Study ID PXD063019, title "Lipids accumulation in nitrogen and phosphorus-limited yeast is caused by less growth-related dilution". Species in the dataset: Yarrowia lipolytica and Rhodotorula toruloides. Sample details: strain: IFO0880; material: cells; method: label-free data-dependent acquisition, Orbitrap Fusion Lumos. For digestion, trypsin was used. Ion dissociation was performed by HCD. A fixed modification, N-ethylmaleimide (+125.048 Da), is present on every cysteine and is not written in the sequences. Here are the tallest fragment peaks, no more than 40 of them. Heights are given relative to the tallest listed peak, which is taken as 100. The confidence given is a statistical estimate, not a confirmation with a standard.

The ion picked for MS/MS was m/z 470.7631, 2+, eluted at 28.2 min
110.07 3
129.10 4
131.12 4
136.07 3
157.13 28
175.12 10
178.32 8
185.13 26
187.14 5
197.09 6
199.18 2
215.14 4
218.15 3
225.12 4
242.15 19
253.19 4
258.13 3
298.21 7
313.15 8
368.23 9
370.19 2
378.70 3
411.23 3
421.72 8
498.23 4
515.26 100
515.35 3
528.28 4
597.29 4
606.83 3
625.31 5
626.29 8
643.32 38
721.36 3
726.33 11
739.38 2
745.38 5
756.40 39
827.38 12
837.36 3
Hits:
1) ALIQPQDR, 0.98
Measured neutral mass: 939.512 Da
Cleavage: one end was not made by the enzyme
Marked peaks: y1 +R 175.12; y4 +PQD 515.26; y4 2+ 258.13; y5 +Q 643.32; y6 +I 756.40; y6 2+ 378.70; b2 +AL 185.13; b3 +I 298.21; y4-NH3 498.23; y5-H2O 625.31; y5-NH3 626.29; y5-H2O 2+ 313.15; y6-NH3 739.38; y6-NH3 2+ 370.19; a2 157.13; internal IQ 242.15